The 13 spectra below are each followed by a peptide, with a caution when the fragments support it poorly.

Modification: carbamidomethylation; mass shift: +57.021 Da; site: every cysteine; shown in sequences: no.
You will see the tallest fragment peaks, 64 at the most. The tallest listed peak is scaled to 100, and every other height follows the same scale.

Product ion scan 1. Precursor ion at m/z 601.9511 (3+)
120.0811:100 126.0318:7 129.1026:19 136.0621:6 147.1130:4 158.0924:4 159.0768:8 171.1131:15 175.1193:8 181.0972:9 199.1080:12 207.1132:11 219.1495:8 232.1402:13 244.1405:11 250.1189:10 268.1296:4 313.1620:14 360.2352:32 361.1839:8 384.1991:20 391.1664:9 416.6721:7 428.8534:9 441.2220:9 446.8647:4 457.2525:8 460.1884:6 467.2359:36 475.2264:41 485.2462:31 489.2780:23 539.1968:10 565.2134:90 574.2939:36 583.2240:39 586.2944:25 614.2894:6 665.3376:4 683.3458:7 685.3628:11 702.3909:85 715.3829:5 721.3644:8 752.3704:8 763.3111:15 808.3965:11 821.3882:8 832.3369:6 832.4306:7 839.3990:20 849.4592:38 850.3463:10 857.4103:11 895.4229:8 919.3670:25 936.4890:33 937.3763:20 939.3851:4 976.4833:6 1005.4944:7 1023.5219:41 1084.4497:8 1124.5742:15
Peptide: RSS[+79.9663]ATPTSSFVNEGRK
Reliability: 90%
Close rivals: RS[+79.9663]SATPTSSFVNEGRK - 10%
Modified residues: phosphorylation on S3
Calculated mass: 1802.8312 Da
Matched intensity: 66%
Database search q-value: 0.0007
Organism: Exaiptasia diaphana
Annotated peaks (top candidate):
120.0811 100 imm. F
126.0318 7 none
129.1026 19 y1-H2O
136.0621 6 none
147.1130 4 y1
158.0924 4 none
159.0768 8 none
171.1131 15 internal TP-CO
175.1193 8 none
181.0972 9 internal TP-H2O
199.1080 12 internal TP
207.1132 11 none
219.1495 8 none
232.1402 13 none
244.1405 11 b2
250.1189 10 none
268.1296 4 none
313.1620 14 b3-H3PO4
360.2352 32 y3
361.1839 8 none
384.1991 20 b4-H3PO4
391.1664 9 b7 2+
416.6721 7 none
428.8534 9 none
441.2220 9 none
446.8647 4 none
457.2525 8 none
460.1884 6 none
467.2359 36 none
475.2264 41 none
485.2462 31 b5-H3PO4
489.2780 23 y4
539.1968 10 none
565.2134 90 b5-H2O
574.2939 36 none
583.2240 39 b5
586.2944 25 y5-NH3
614.2894 6 none
665.3376 4 none
683.3458 7 b7-H3PO4
685.3628 11 y6-NH3
702.3909 85 y6
715.3829 5 none
721.3644 8 none
752.3704 8 none
763.3111 15 b7-H2O
808.3965 11 none
821.3882 8 none
832.3369 6 none
832.4306 7 y7-NH3
839.3990 20 none
849.4592 38 y7
850.3463 10 b8-H2O
857.4103 11 b9-H3PO4
895.4229 8 none
919.3670 25 none
936.4890 33 y8
937.3763 20 b9-H2O
939.3851 4 none
976.4833 6 none
1005.4944 7 none
1023.5219 41 y9
1084.4497 8 b10-H2O
1124.5742 15 y10

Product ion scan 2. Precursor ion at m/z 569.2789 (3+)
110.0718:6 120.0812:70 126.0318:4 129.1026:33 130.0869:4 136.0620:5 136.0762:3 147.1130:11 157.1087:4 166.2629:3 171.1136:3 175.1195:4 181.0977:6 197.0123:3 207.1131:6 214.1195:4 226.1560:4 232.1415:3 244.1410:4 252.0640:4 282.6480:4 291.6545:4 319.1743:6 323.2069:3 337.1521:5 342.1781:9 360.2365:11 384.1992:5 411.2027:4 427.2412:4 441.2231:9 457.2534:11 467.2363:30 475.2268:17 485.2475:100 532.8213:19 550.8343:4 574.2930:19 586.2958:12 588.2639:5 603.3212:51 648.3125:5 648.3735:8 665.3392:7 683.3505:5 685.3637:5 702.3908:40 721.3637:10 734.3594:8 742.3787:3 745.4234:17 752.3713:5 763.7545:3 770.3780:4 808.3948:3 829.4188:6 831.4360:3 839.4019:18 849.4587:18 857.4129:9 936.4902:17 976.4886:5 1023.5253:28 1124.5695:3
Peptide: KDNTEQMNPPKFEK
Reliability: 90%
Close rivals: nothing close
Modified residues: none
Calculated mass: 1704.8141 Da
Matched intensity: 20%
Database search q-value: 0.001
Annotated peaks:
110.0718 6 none
120.0812 70 imm. F
126.0318 4 none
129.1026 33 y1-H2O
130.0869 4 y1-NH3
136.0620 5 none
136.0762 3 none
147.1130 11 y1
157.1087 4 none
166.2629 3 none
171.1136 3 none
175.1195 4 none
181.0977 6 none
197.0123 3 none
207.1131 6 none
214.1195 4 none
226.1560 4 none
232.1415 3 none
244.1410 4 none
252.0640 4 none
282.6480 4 none
291.6545 4 none
319.1743 6 none
323.2069 3 none
337.1521 5 none
342.1781 9 none
360.2365 11 none
384.1992 5 none
411.2027 4 none
427.2412 4 none
441.2231 9 none
457.2534 11 none
467.2363 30 none
475.2268 17 none
485.2475 100 none
532.8213 19 none
550.8343 4 none
574.2930 19 none
586.2958 12 none
588.2639 5 b5
603.3212 51 none
648.3125 5 none
648.3735 8 y5
665.3392 7 none
683.3505 5 none
685.3637 5 none
702.3908 40 none
721.3637 10 none
734.3594 8 none
742.3787 3 none
745.4234 17 y6
752.3713 5 none
763.7545 3 none
770.3780 4 none
808.3948 3 none
829.4188 6 none
831.4360 3 none
839.4019 18 none
849.4587 18 none
857.4129 9 none
936.4902 17 none
976.4886 5 none
1023.5253 28 none
1124.5695 3 none

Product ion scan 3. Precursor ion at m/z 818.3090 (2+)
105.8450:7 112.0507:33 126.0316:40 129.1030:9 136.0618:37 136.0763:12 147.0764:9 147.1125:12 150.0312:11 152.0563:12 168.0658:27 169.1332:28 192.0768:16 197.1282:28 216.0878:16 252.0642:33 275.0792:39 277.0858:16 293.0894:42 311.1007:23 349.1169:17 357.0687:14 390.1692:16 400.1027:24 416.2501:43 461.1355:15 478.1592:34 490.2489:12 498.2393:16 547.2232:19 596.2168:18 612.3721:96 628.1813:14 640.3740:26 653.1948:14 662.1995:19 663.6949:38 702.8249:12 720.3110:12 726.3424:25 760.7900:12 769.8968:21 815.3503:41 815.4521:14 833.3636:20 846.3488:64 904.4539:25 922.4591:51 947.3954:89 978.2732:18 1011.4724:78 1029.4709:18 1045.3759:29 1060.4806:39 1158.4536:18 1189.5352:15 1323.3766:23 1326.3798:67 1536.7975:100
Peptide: SNM[+15.9949]ELTGS[+79.9663]DDDEVK
Reliability: 98%
Close rivals: nothing close
Modified residues: oxidation on M3 and phosphorylation on S8
Calculated mass: 1634.6019 Da
Matched intensity: 21%
Organism: Exaiptasia diaphana
Annotated peaks:
105.8450 7 none
112.0507 33 none
126.0316 40 none
129.1030 9 y1-H2O
136.0618 37 none
136.0763 12 none
147.0764 9 none
147.1125 12 y1
150.0312 11 none
152.0563 12 none
168.0658 27 none
169.1332 28 none
192.0768 16 none
197.1282 28 none
216.0878 16 none
252.0642 33 none
275.0792 39 none
277.0858 16 none
293.0894 42 none
311.1007 23 none
349.1169 17 b3
357.0687 14 none
390.1692 16 internal M[+15.9949]EL
400.1027 24 none
416.2501 43 none
461.1355 15 b4-NH3
478.1592 34 b4
490.2489 12 y4
498.2393 16 none
547.2232 19 none
596.2168 18 none
612.3721 96 none
628.1813 14 none
640.3740 26 none
653.1948 14 none
662.1995 19 none
663.6949 38 none
702.8249 12 none
720.3110 12 none
726.3424 25 none
760.7900 12 none
769.8968 21 none
815.3503 41 none
815.4521 14 none
833.3636 20 none
846.3488 64 y8-H3PO4
904.4539 25 none
922.4591 51 none
947.3954 89 y9-H3PO4
978.2732 18 none
1011.4724 78 none
1029.4709 18 none
1045.3759 29 y9
1060.4806 39 y10-H3PO4
1158.4536 18 y10
1189.5352 15 none
1323.3766 23 none
1326.3798 67 none
1536.7975 100 none

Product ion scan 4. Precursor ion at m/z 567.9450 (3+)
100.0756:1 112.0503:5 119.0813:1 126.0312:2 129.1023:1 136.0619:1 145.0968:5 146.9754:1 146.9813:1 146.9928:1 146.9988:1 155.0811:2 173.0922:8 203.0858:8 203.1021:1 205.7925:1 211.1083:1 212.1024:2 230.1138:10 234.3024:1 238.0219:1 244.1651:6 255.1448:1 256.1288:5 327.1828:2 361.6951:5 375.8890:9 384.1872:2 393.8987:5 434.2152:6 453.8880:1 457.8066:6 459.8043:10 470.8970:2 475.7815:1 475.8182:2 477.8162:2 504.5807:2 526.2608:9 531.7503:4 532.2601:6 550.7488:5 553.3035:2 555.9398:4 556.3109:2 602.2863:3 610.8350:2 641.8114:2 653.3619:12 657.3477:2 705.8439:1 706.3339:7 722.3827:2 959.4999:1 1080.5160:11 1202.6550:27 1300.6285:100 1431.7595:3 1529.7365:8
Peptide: ATTQPPASKS[+79.9663]PPSQPK
Reliability: 85%
Close rivals: nothing close
Modified residues: phosphorylation on S10
Calculated mass: 1700.8135 Da
Matched intensity: 65%
Organism: Exaiptasia diaphana
Annotated peaks:
100.0756 1 none
112.0503 5 none
119.0813 1 none
126.0312 2 none
129.1023 1 y1-H2O
136.0619 1 none
145.0968 5 a2
146.9754 1 none
146.9813 1 none
146.9928 1 none
146.9988 1 none
155.0811 2 b2-H2O
173.0922 8 b2
203.0858 8 none
203.1021 1 internal TT
205.7925 1 none
211.1083 1 none
212.1024 2 internal TQ-H2O
230.1138 10 internal TQ
234.3024 1 none
238.0219 1 none
244.1651 6 y2
255.1448 1 none
256.1288 5 b3-H2O
327.1828 2 y6 2+
361.6951 5 y7-H3PO4 2+
375.8890 9 none
384.1872 2 b4-H2O
393.8987 5 none
434.2152 6 none
453.8880 1 none
457.8066 6 none
459.8043 10 none
470.8970 2 none
475.7815 1 none
475.8182 2 none
477.8162 2 none
504.5807 2 none
526.2608 9 none
531.7503 4 none
532.2601 6 none
550.7488 5 none
553.3035 2 y11-H3PO4 2+
555.9398 4 none
556.3109 2 y5
602.2863 3 y11 2+
610.8350 2 none
641.8114 2 y12-H2O 2+
653.3619 12 y6
657.3477 2 none
705.8439 1 y13-H2O 2+
706.3339 7 y13-NH3 2+
722.3827 2 y7-H3PO4
959.4999 1 none
1080.5160 11 none
1202.6550 27 y12-H3PO4
1300.6285 100 y12
1431.7595 3 y14-H3PO4
1529.7365 8 y14

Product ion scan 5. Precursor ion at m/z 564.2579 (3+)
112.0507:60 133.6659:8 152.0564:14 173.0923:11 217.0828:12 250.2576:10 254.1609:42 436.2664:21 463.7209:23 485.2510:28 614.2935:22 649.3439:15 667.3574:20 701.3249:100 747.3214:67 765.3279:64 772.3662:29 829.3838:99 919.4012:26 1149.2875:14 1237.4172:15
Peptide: RPS[+79.9663]ISSGPGASEYFR
Reliability: 85%
Close rivals: RPSIS[+79.9663]SGPGASEYFR - 10%
Modified residues: phosphorylation on S3
Calculated mass: 1689.7512 Da
Matched intensity: 79%
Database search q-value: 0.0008
Annotated peaks (top candidate):
112.0507 60 none
133.6659 8 none
152.0564 14 none
173.0923 11 none
217.0828 12 internal SE
250.2576 10 none
254.1609 42 b2
436.2664 21 b4-H3PO4
463.7209 23 y8 2+
485.2510 28 y3
614.2935 22 y4
649.3439 15 none
667.3574 20 b7-H3PO4
701.3249 100 y5
747.3214 67 b7-H2O
765.3279 64 b7
772.3662 29 y6
829.3838 99 y7
919.4012 26 b9
1149.2875 14 none
1237.4172 15 none

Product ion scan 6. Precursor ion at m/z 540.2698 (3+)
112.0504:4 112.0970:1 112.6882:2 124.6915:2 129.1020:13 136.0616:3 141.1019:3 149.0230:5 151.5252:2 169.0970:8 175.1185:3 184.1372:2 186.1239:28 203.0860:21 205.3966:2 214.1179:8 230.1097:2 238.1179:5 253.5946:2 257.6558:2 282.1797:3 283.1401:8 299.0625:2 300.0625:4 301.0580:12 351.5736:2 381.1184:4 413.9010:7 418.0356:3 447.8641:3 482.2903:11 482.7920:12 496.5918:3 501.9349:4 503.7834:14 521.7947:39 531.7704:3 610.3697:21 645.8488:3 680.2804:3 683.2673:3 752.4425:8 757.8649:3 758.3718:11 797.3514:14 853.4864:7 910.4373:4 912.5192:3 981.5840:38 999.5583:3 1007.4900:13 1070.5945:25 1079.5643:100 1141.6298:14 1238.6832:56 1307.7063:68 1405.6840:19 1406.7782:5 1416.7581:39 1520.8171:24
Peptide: NVS[+79.9663]PAASSSKPQPLR
Reliability: 99%
Close rivals: nothing close
Modified residues: phosphorylation on S3
Calculated mass: 1617.7876 Da
Matched intensity: 36%
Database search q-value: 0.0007
Annotated peaks:
112.0504 4 none
112.0970 1 none
112.6882 2 none
124.6915 2 none
129.1020 13 none
136.0616 3 none
141.1019 3 none
149.0230 5 none
151.5252 2 none
169.0970 8 none
175.1185 3 y1
184.1372 2 none
186.1239 28 a2
203.0860 21 none
205.3966 2 none
214.1179 8 b2
230.1097 2 none
238.1179 5 none
253.5946 2 none
257.6558 2 none
282.1797 3 none
283.1401 8 b3-H3PO4
299.0625 2 none
300.0625 4 none
301.0580 12 none
351.5736 2 none
381.1184 4 b3
413.9010 7 none
418.0356 3 none
447.8641 3 none
482.2903 11 none
482.7920 12 none
496.5918 3 none
501.9349 4 none
503.7834 14 none
521.7947 39 none
531.7704 3 none
610.3697 21 y5
645.8488 3 none
680.2804 3 none
683.2673 3 none
752.4425 8 none
757.8649 3 none
758.3718 11 none
797.3514 14 none
853.4864 7 none
910.4373 4 none
912.5192 3 y8
981.5840 38 none
999.5583 3 y9
1007.4900 13 none
1070.5945 25 y10
1079.5643 100 none
1141.6298 14 y11
1238.6832 56 y12
1307.7063 68 y13-H3PO4
1405.6840 19 y13
1406.7782 5 y14-H3PO4
1416.7581 39 none
1520.8171 24 none

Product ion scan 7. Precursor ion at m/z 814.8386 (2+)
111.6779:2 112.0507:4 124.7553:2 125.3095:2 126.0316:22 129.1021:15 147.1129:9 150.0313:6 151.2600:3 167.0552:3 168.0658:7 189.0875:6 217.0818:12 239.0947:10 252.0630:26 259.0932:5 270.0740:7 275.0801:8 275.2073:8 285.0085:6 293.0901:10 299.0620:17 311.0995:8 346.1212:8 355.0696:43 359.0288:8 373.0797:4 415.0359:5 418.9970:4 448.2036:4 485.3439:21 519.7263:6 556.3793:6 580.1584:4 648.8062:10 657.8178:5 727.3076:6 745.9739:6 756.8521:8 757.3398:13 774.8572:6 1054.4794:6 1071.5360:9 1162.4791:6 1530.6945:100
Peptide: SEENDS[+79.9663]SDEAPLKK
Reliability: 55%
Close rivals: SEENDSS[+79.9663]DEAPLKK - 45%
Organism: Exaiptasia diaphana
Annotated peaks (top candidate):
111.6779 2 none
112.0507 4 none
124.7553 2 none
125.3095 2 none
126.0316 22 none
129.1021 15 y1-H2O
147.1129 9 y1
150.0313 6 none
151.2600 3 none
167.0552 3 none
168.0658 7 none
189.0875 6 a2
217.0818 12 b2
239.0947 10 none
252.0630 26 none
259.0932 5 none
270.0740 7 none
275.0801 8 none
275.2073 8 y2
285.0085 6 none
293.0901 10 none
299.0620 17 none
311.0995 8 none
346.1212 8 b3
355.0696 43 none
359.0288 8 none
373.0797 4 none
415.0359 5 none
418.9970 4 none
448.2036 4 none
485.3439 21 y4
519.7263 6 none
556.3793 6 y5
580.1584 4 none
648.8062 10 none
657.8178 5 y12-H3PO4 2+
727.3076 6 none
745.9739 6 none
756.8521 8 none
757.3398 13 none
774.8572 6 none
1054.4794 6 y9
1071.5360 9 y10-H3PO4
1162.4791 6 none
1530.6945 100 none

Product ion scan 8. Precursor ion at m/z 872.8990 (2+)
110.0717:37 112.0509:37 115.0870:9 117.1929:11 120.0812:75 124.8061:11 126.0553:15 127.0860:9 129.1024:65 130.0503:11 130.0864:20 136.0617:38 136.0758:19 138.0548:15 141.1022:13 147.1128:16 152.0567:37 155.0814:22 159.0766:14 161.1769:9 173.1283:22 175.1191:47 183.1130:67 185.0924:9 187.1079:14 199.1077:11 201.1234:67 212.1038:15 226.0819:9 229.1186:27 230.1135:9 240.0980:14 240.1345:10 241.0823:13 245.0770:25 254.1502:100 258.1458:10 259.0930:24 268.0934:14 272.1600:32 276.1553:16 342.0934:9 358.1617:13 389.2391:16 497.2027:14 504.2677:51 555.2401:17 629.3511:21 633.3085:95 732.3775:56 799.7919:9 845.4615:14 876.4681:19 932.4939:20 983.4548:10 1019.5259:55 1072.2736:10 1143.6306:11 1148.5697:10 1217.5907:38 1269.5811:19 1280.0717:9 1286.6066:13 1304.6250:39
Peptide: ISAASS[+79.9663]ESSLVEDLEK
Reliability: 85%
Close rivals: ISAAS[+79.9663]SESSLVEDLEK - 10%
Modified residues: phosphorylation on S6
Calculated mass: 1743.7816 Da
Matched intensity: 57%
Annotated peaks (top candidate):
110.0717 37 none
112.0509 37 none
115.0870 9 none
117.1929 11 none
120.0812 75 none
124.8061 11 none
126.0553 15 none
127.0860 9 none
129.1024 65 y1-H2O
130.0503 11 none
130.0864 20 y1-NH3
136.0617 38 none
136.0758 19 none
138.0548 15 none
141.1022 13 none
147.1128 16 y1
152.0567 37 none
155.0814 22 none
159.0766 14 internal SA
161.1769 9 none
173.1283 22 a2
175.1191 47 none
183.1130 67 b2-H2O
185.0924 9 none
187.1079 14 none
199.1077 11 none
201.1234 67 b2
212.1038 15 internal SAA-H2O
226.0819 9 none
229.1186 27 internal VE
230.1135 9 internal SAA
240.0980 14 none
240.1345 10 none
241.0823 13 none
245.0770 25 internal ED
254.1502 100 b3-H2O
258.1458 10 y2-H2O
259.0930 24 none
268.0934 14 none
272.1600 32 b3
276.1553 16 y2
342.0934 9 none
358.1617 13 internal EDL
389.2391 16 y3
497.2027 14 none
504.2677 51 y4
555.2401 17 none
629.3511 21 none
633.3085 95 y5
732.3775 56 y6
799.7919 9 none
845.4615 14 y7
876.4681 19 none
932.4939 20 y8
983.4548 10 none
1019.5259 55 y9
1072.2736 10 none
1143.6306 11 none
1148.5697 10 y10
1217.5907 38 y11-H3PO4
1269.5811 19 none
1280.0717 9 none
1286.6066 13 none
1304.6250 39 y12-H3PO4

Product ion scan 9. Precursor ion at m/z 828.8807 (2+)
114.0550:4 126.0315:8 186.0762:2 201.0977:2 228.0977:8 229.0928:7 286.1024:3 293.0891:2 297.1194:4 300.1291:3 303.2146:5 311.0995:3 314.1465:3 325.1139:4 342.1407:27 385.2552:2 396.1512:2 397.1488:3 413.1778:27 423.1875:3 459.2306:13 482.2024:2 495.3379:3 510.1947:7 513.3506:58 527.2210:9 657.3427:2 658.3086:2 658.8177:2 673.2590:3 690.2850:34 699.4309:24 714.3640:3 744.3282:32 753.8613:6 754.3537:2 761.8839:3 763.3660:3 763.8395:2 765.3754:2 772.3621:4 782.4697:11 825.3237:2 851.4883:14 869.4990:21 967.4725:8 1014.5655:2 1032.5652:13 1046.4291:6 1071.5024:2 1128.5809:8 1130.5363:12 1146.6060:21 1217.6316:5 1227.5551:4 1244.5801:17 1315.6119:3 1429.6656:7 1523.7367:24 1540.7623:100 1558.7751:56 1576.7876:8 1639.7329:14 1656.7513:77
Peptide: [+42.0106]-ANNANYST[+79.9663]WPIRK
Reliability: 90%
Close rivals: [+42.0106]-ANNANYS[+79.9663]TWPIRK - 10%
Modified residues: acetylation on the N-terminus and phosphorylation on T8
Calculated mass: 1655.7457 Da
Matched intensity: 57%
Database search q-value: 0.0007
Organism: Exaiptasia diaphana
Annotated peaks (top candidate):
114.0550 4 b1
126.0315 8 none
186.0762 2 none
201.0977 2 internal NN-CO
228.0977 8 b2
229.0928 7 internal NN
286.1024 3 none
293.0891 2 none
297.1194 4 none
300.1291 3 internal NNA
303.2146 5 y2
311.0995 3 none
314.1465 3 a3
325.1139 4 b3-NH3
342.1407 27 b3
385.2552 2 none
396.1512 2 b4-NH3
397.1488 3 none
413.1778 27 b4
423.1875 3 none
459.2306 13 none
482.2024 2 none
495.3379 3 y4-H2O
510.1947 7 b5-NH3
513.3506 58 y4
527.2210 9 b5
657.3427 2 none
658.3086 2 y10 2+
658.8177 2 none
673.2590 3 b6-NH3
690.2850 34 b6
699.4309 24 y5
714.3640 3 none
744.3282 32 none
753.8613 6 none
754.3537 2 none
761.8839 3 none
763.3660 3 none
763.8395 2 y12-NH3 2+
765.3754 2 none
772.3621 4 y12 2+
782.4697 11 y6-H3PO4
825.3237 2 none
851.4883 14 none
869.4990 21 y7-H3PO4
967.4725 8 y7
1014.5655 2 none
1032.5652 13 y8-H3PO4
1046.4291 6 b9-H3PO4
1071.5024 2 none
1128.5809 8 none
1130.5363 12 y8
1146.6060 21 y9-H3PO4
1217.6316 5 y10-H3PO4
1227.5551 4 y9-NH3
1244.5801 17 y9
1315.6119 3 y10
1429.6656 7 y11
1523.7367 24 none
1540.7623 100 none
1558.7751 56 none
1576.7876 8 none
1639.7329 14 none
1656.7513 77 precursor

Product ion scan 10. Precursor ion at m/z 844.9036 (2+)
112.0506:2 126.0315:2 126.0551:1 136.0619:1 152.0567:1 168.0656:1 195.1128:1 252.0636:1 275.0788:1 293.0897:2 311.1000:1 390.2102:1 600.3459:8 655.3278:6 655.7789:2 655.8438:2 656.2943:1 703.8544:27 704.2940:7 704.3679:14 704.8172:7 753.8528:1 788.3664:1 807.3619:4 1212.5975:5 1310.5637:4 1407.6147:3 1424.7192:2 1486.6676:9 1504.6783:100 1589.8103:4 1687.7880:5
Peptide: LAPPPGSSGSAS[+79.9663]PLSQR
Reliability: 55%
Close rivals: LAPPPGSSGS[+79.9663]ASPLSQR - 15%; LAPPPGSS[+79.9663]GSASPLSQR - 10%; LAPPPGS[+79.9663]SGSASPLSQR - 10%
Organism: Exaiptasia diaphana
Annotated peaks (top candidate):
112.0506 2 none
126.0315 2 none
126.0551 1 none
136.0619 1 none
152.0567 1 none
168.0656 1 none
195.1128 1 internal PP
252.0636 1 none
275.0788 1 none
293.0897 2 none
311.1000 1 none
390.2102 1 y3
600.3459 8 y5
655.3278 6 y14-H3PO4 2+
655.7789 2 y13 2+
655.8438 2 none
656.2943 1 none
703.8544 27 y15-H3PO4 2+
704.2940 7 none
704.3679 14 none
704.8172 7 none
753.8528 1 none
788.3664 1 y16 2+
807.3619 4 none
1212.5975 5 y13-H3PO4
1310.5637 4 y13
1407.6147 3 y14
1424.7192 2 none
1486.6676 9 y15-H2O
1504.6783 100 y15
1589.8103 4 none
1687.7880 5 none

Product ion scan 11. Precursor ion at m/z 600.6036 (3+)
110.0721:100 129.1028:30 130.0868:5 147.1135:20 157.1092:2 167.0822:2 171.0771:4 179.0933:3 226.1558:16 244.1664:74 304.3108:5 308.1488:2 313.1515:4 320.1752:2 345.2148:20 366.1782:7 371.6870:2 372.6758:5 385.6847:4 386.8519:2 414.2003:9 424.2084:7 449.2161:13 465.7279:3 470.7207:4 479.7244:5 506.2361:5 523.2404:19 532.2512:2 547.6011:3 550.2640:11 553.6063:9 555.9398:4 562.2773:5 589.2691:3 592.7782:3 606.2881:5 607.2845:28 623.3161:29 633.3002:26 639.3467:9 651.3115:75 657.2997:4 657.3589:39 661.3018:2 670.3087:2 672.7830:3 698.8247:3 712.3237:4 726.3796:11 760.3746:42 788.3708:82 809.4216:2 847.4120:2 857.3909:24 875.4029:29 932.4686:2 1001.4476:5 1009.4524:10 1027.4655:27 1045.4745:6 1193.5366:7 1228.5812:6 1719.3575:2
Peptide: RYETTHSTS[+79.9663]PSQTPK
Reliability: 50%
Close rivals: RYETTHST[+79.9663]SPSQTPK - 45%
Organism: Exaiptasia diaphana
Annotated peaks (top candidate):
110.0721 100 imm. H
129.1028 30 y1-H2O
130.0868 5 y1-NH3
147.1135 20 y1
157.1092 2 none
167.0822 2 none
171.0771 4 none
179.0933 3 none
226.1558 16 y2-H2O
244.1664 74 y2
304.3108 5 none
308.1488 2 none
313.1515 4 internal PSQ
320.1752 2 b2
345.2148 20 y3
366.1782 7 none
371.6870 2 none
372.6758 5 none
385.6847 4 b6-H2O 2+
386.8519 2 none
414.2003 9 internal PSQT
424.2084 7 none
449.2161 13 b3
465.7279 3 none
470.7207 4 none
479.7244 5 b8-H2O 2+
506.2361 5 none
523.2404 19 b9-H3PO4 2+
532.2512 2 b4-H2O
547.6011 3 none
550.2640 11 b4
553.6063 9 none
555.9398 4 none
562.2773 5 none
589.2691 3 none
592.7782 3 none
606.2881 5 none
607.2845 28 none
623.3161 29 a5
633.3002 26 b5-H2O
639.3467 9 y6-H2O
651.3115 75 b5
657.2997 4 none
657.3589 39 y6
661.3018 2 none
670.3087 2 none
672.7830 3 none
698.8247 3 none
712.3237 4 none
726.3796 11 y7-H3PO4
760.3746 42 a6
788.3708 82 b6
809.4216 2 none
847.4120 2 a7
857.3909 24 b7-H2O
875.4029 29 b7
932.4686 2 none
1001.4476 5 none
1009.4524 10 none
1027.4655 27 none
1045.4745 6 b9-H3PO4
1193.5366 7 none
1228.5812 6 none
1719.3575 2 none

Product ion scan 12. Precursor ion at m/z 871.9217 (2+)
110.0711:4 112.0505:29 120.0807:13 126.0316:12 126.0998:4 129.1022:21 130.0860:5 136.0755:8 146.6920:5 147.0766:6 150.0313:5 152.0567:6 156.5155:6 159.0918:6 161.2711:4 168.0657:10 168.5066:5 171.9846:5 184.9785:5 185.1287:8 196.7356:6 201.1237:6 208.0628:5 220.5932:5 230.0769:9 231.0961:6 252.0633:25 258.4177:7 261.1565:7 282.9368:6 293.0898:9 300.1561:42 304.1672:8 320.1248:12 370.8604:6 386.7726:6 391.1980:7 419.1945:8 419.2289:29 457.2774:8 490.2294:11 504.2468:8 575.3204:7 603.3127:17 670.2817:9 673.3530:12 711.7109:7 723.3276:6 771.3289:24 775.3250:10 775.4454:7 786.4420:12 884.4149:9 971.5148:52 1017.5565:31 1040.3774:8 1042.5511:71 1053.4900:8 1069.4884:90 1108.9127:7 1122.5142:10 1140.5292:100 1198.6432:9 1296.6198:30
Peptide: LADFGVAGQLTDT[+79.9663]LNK
Reliability: 98%
Close rivals: nothing close
Modified residues: phosphorylation on T13
Calculated mass: 1741.8288 Da
Matched intensity: 63%
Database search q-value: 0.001
Organism: Exaiptasia diaphana
Annotated peaks:
110.0711 4 none
112.0505 29 none
120.0807 13 imm. F
126.0316 12 none
126.0998 4 none
129.1022 21 y1-H2O
130.0860 5 y1-NH3
136.0755 8 none
146.6920 5 none
147.0766 6 none
150.0313 5 none
152.0567 6 none
156.5155 6 none
159.0918 6 none
161.2711 4 none
168.0657 10 none
168.5066 5 none
171.9846 5 none
184.9785 5 none
185.1287 8 b2
196.7356 6 none
201.1237 6 none
208.0628 5 none
220.5932 5 none
230.0769 9 none
231.0961 6 none
252.0633 25 none
258.4177 7 none
261.1565 7 y2
282.9368 6 none
293.0898 9 none
300.1561 42 b3
304.1672 8 internal FGV
320.1248 12 internal DFG
370.8604 6 none
386.7726 6 none
391.1980 7 none
419.1945 8 internal DFGV
419.2289 29 none
457.2774 8 y4-H3PO4
490.2294 11 none
504.2468 8 b5
575.3204 7 a6
603.3127 17 b6
670.2817 9 y5
673.3530 12 y6-H3PO4
711.7109 7 none
723.3276 6 none
771.3289 24 y6
775.3250 10 none
775.4454 7 none
786.4420 12 y7-H3PO4
884.4149 9 y7
971.5148 52 y9-H3PO4
1017.5565 31 none
1040.3774 8 none
1042.5511 71 y10-H3PO4
1053.4900 8 none
1069.4884 90 y9
1108.9127 7 none
1122.5142 10 y10-H2O
1140.5292 100 y10
1198.6432 9 y12-H3PO4
1296.6198 30 y12

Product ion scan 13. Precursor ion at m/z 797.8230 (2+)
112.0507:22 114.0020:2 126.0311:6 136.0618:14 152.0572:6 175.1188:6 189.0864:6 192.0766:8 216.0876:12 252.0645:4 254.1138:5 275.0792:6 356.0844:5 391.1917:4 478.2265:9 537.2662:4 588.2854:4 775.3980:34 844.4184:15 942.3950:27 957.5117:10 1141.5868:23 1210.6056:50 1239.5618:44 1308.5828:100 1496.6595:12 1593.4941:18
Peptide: STS[+79.9663]PSIS[+79.9663]PSLSTDR
Reliability: 95%
Close rivals: nothing close
Modified residues: phosphorylation on S3 and phosphorylation on S7
Calculated mass: 1593.6325 Da
Matched intensity: 62%
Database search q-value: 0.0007
Organism: Exaiptasia diaphana
Annotated peaks:
112.0507 22 none
114.0020 2 none
126.0311 6 none
136.0618 14 none
152.0572 6 none
175.1188 6 y1
189.0864 6 b2
192.0766 8 none
216.0876 12 none
252.0645 4 none
254.1138 5 none
275.0792 6 none
356.0844 5 b3
391.1917 4 y3
478.2265 9 y4
537.2662 4 none
588.2854 4 none
775.3980 34 y7
844.4184 15 y8-H3PO4
942.3950 27 y8
957.5117 10 y9-H3PO4
1141.5868 23 y11-H3PO4
1210.6056 50 none
1239.5618 44 y11
1308.5828 100 y12-H3PO4
1496.6595 12 none
1593.4941 18 none

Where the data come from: The sample originates from Exaiptasia diaphana. The protease here was trypsin. Fragment m/z values are singly charged equivalents where a charge could be assigned, and as recorded otherwise.